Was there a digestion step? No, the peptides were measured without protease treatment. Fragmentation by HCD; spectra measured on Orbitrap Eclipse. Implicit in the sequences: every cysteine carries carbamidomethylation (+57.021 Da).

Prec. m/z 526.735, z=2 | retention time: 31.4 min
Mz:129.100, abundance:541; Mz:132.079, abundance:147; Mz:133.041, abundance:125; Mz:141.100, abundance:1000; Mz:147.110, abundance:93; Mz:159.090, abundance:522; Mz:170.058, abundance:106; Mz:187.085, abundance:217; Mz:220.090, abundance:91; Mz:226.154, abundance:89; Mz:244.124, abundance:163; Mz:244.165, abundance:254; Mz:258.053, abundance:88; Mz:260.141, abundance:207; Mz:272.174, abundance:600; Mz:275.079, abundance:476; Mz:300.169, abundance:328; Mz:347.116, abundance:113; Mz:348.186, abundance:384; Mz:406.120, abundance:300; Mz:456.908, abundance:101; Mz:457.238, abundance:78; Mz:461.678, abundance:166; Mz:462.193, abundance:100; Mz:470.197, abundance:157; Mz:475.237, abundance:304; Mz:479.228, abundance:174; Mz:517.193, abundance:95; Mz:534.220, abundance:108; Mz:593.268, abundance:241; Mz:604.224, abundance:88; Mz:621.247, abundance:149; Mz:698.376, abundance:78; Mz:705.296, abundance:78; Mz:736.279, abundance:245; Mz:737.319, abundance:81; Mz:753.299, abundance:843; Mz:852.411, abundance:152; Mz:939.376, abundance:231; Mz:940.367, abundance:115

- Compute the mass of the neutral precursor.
  By the relation M = (m/z − 1.00728) × 2, M is 1051.455 Da.

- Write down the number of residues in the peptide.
  Peptide length = 8 residues.

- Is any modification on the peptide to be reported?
  No reportable modification.

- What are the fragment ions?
  220.090 y(2)+; 348.186 y(3)+; 479.228 y(4)+; 593.268 y(5)+; 753.299 y(6)+; 939.376 y(7)+; 300.169 b(2)+; 461.678 y(7)-NH3++; 272.174 a(2)+; 260.141 MK internal; 275.079 CN internal; 347.116 WC internal; 406.120 CNM internal; 133.041 immonium C(cam); 159.090 immonium W

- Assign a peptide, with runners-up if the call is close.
  IWCNMKSN
Estimated probability: 0.99

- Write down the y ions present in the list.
  y2, y3, y4, y5, y6 and y7.

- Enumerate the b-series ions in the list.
  b2.

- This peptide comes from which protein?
  Mammaglobin-B (SCGB2A1, O75556), residues 88 to 95.

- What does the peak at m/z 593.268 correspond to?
  The m/z 593.268 peak is y(5)+, meaning the last 5 residues (NMKSN), charge 1+.